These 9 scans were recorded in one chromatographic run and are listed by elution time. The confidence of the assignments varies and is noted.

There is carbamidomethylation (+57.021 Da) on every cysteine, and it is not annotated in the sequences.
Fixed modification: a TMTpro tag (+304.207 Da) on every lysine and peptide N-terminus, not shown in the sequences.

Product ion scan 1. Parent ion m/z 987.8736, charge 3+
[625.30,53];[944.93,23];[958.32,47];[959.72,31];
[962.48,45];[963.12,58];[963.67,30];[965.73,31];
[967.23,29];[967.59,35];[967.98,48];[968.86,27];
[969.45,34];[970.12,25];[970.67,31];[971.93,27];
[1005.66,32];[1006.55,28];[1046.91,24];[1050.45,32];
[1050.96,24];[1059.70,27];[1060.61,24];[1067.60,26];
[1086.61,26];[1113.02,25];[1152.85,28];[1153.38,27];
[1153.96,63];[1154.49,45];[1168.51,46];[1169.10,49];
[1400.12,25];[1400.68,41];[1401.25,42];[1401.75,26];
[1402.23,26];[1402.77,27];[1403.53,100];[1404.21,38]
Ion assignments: y6 = 625.30, y14 2+ = 1005.66, a8 = 1086.61, b15 2+ = 1169.10
Peptide: ASQSVSSYLAWYQQKPGQAPR as its M+1 isotope
Conf.: 45%
Observed mass: 2960.599 Da (M+1 peak)

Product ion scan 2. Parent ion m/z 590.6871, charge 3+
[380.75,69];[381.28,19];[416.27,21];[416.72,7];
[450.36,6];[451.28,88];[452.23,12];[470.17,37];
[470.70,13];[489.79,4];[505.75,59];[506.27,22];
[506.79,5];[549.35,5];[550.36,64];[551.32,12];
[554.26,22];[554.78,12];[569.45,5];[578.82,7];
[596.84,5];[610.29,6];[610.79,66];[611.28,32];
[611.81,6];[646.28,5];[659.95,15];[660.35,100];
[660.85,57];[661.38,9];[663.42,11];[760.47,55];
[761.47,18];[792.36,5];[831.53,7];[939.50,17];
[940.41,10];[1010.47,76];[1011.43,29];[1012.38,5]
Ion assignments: y4 2+ = 380.75, y5 2+ = 416.27, y1 = 451.28, y1 isotope = 452.23, b5 2+ = 470.17, y6 2+ = 489.79, b6 2+ = 505.75, y2 = 550.36, y2 isotope = 551.32, b7 2+ = 554.26, b8 2+ = 610.79, b9 2+ = 660.35, y3 = 663.42, y4 = 760.47, y4 isotope = 761.47, b4 = 792.36, y5 = 831.53, b5 = 939.50, b5 isotope = 940.41, b6 = 1010.47, b6 isotope = 1011.43
Peptide: ITSWM(+15.99)APIVK
Conf.: 99%
Modifications: oxidation on M5 | Explained intensity: 76% | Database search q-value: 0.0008 | Observed mass: 1769.039 Da | Stretches of unproven order: I1-W4

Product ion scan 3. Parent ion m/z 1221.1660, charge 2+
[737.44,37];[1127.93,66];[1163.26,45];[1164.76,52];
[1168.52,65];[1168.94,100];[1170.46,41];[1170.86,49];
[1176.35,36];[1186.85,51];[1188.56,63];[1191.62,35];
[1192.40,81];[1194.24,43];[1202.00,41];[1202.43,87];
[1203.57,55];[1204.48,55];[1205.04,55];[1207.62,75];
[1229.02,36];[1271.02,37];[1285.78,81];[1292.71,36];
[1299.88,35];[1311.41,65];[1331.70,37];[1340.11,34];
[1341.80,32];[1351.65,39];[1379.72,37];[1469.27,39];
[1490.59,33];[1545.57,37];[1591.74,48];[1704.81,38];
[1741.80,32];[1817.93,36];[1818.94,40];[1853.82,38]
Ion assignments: b4 = 737.44, y9 = 1490.59, y10 = 1591.74, y11 = 1704.81, y12 = 1817.93, y12 isotope = 1818.94, b13 = 1853.82
Peptide: GYVLITCAWQ(+0.98)NEIHK
Conf.: 35%
Close rivals: GYVLITCAWQN(+0.98)EIHK (20%)
Too few site-determining ions to place the modification firmly.
Observed mass: 2440.317 Da

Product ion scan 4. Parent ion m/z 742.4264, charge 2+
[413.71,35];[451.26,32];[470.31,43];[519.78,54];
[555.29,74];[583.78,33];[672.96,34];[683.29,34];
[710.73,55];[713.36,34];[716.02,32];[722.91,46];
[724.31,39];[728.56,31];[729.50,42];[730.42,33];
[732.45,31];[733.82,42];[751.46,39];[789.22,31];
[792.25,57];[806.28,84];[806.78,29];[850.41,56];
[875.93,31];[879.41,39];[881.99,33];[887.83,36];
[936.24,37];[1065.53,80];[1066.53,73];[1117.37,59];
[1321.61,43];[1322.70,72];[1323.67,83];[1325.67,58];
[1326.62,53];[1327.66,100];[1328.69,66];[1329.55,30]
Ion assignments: y6 = 732.45, b4 = 751.46, b5 = 850.41, y7 = 879.41, y9 = 1065.53
Peptide: LSVFVNNMVR as its M+1 isotope
Conf.: 70%
Observed mass: 1482.838 Da (M+1 peak)

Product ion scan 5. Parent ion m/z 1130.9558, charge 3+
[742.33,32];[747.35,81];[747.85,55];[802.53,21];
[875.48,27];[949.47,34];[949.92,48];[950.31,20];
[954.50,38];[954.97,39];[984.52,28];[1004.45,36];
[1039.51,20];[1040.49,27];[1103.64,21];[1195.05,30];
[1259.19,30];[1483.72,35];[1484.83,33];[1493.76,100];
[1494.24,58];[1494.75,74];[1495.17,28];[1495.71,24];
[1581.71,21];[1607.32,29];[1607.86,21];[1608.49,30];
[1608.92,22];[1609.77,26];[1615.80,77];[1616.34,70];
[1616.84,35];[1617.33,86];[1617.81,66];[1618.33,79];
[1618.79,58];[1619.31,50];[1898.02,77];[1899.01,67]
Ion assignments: b11 2+ = 742.33, y7 2+ = 747.35, b5 = 802.53, y4 = 875.48, b14 2+ = 949.92, y10 2+ = 954.97, b7-H2O = 984.52, y5 = 1004.45, b8 = 1103.64, y14 2+ = 1195.05, b17 2+ = 1259.19, b11 = 1483.72, b11 isotope = 1484.83, y7 = 1493.76, y20 2+ = 1494.24, b14 = 1898.02, b14 isotope = 1899.01
Peptide: VVSVLTVTHQDWLN(+0.98)GKEYTCK
Conf.: 90%
Modifications: deamidation on N14 | Explained intensity: 44% | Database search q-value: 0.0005 | Observed mass: 3389.846 Da | Stretches of unproven order: V2-L5, T6-V7, H9-D11, W12-N14, G15-K16, Y18-K21

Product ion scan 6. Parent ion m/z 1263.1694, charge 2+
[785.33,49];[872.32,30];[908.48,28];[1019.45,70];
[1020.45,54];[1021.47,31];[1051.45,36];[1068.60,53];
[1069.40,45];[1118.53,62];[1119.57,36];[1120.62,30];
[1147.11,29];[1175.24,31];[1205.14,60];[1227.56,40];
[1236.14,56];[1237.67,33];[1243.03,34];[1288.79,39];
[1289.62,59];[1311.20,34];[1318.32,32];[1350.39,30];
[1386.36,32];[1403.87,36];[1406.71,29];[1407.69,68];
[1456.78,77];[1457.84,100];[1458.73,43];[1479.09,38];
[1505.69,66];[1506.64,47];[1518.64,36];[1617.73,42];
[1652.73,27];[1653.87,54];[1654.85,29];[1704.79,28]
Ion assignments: y4 = 785.33, y5 = 872.32, b5 = 908.48, y6 = 1019.45, y6 isotope = 1020.45, b6-NH3 = 1051.45, b6 = 1068.60, y7 = 1118.53, y7 isotope = 1119.57, y9 = 1288.79, b10 = 1406.71, y11 = 1456.78, b11 = 1505.69, b11 isotope = 1506.64, b12 = 1652.73
Peptide: LFQQSCPAGLVFSSSCK as its M+1 isotope
Conf.: 90%
Modifications: only the fixed ones | Explained intensity: 40% | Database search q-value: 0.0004 | Observed mass: 2524.324 Da (M+1 peak) | Stretches of unproven order: L1-S5, P7-A8, G9-L10, S14-K17

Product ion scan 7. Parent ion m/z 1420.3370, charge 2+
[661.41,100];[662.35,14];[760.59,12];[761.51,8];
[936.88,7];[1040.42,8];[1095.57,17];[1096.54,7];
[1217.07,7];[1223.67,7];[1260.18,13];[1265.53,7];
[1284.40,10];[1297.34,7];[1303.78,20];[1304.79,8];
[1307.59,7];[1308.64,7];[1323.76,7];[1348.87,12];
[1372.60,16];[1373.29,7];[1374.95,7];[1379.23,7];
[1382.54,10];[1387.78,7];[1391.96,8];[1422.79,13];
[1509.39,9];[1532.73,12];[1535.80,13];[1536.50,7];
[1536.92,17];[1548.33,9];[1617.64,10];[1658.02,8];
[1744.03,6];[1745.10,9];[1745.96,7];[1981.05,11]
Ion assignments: y3 = 661.41, y3 isotope = 662.35, y4 = 760.59, b4 = 1095.57, b4 isotope = 1096.54, y16 2+ = 1217.07, y9 = 1303.78, y9 isotope = 1304.79, b6 = 1307.59, b6 isotope = 1308.64, b7 = 1422.79, b8 = 1535.80, y13 = 1744.03, y13 isotope = 1745.10
Peptide: TCPKPDDLPFSIVVPLK as its M+1 isotope
Conf.: 90%
Modifications: only the fixed ones | Explained intensity: 50% | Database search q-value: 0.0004 | Observed mass: 2838.659 Da (M+1 peak) | Stretches of unproven order: C2-K4, P5-D6, P9-V13, P15-K17

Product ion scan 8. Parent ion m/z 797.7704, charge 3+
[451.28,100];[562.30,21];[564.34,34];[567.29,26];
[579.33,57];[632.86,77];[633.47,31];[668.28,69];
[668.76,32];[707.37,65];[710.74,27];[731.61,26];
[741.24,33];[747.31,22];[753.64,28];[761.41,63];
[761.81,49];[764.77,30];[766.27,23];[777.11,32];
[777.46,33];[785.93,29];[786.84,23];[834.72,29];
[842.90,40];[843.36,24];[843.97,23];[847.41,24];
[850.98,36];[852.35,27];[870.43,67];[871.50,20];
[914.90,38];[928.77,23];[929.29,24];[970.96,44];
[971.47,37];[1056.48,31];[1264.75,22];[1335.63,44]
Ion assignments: y1 = 451.28, y2-NH3 = 562.30, y6 2+ = 564.34, b8-H2O 2+ = 567.29, y2 = 579.33, b9 2+ = 632.86, b10 2+ = 668.28, y3 = 707.37, b11 2+ = 761.41, b12 2+ = 842.90, y4-H2O = 852.35, y4 = 870.43, y4 isotope = 871.50, b14 2+ = 970.96, y5 = 1056.48, b9 = 1264.75, b10 = 1335.63
Peptide: ASQSISSWLAWYQQK
Conf.: 90%
Modifications: only the fixed ones | Explained intensity: 54% | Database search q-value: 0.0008 | Observed mass: 2390.289 Da | Stretches of unproven order: A1-L9

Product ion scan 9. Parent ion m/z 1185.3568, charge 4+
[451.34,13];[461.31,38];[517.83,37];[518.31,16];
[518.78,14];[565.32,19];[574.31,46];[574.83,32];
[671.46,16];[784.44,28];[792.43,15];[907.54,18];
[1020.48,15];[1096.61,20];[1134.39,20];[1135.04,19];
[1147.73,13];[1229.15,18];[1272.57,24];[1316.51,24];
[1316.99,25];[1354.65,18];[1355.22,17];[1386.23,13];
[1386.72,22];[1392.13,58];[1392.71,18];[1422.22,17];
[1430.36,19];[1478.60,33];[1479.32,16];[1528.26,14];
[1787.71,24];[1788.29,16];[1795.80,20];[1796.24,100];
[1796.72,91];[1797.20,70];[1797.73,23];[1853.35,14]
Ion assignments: y1 = 451.34, b2 = 461.31, b7 2+ = 517.83, y2 = 565.32, b8 2+ = 574.31, b4 = 671.46, b5 = 784.44, y4 = 792.43, y5 = 907.54, y6 = 1020.48, b27 3+ = 1134.39, b8 = 1147.73, b19 2+ = 1229.15, y20-H2O 2+ = 1316.99, y28 2+ = 1796.24
Peptide: GVPILHLIPSPFPEVWHTMDDNEENLDESTIDNLNK as its M+1 isotope
Conf.: 80%
Observed mass: 4737.398 Da (M+1 peak)

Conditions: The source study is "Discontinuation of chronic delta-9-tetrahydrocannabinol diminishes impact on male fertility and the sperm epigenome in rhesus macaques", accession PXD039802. Species sampled: Macaca mulatta. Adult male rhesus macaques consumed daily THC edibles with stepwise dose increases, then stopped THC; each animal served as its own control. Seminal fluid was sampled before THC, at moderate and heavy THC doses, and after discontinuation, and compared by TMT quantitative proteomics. Seminal fluid proteins digested on S-Trap micro with trypsin, labelled with TMTpro 18-plex in two plexes with pooled references; 2D reversed-phase fractionation (20 fractions), 140-min LC, Orbitrap Fusion SPS-MS3. Experimental condition: run type: fraction series; material: seminal fluid; mixed conditions: pre-THC, moderate THC, heavy THC and post-discontinuation samples plus pooled reference. The protease here was trypsin. The data come from Orbitrap Fusion. MS2 resolution: low (0.5 m/z tolerance).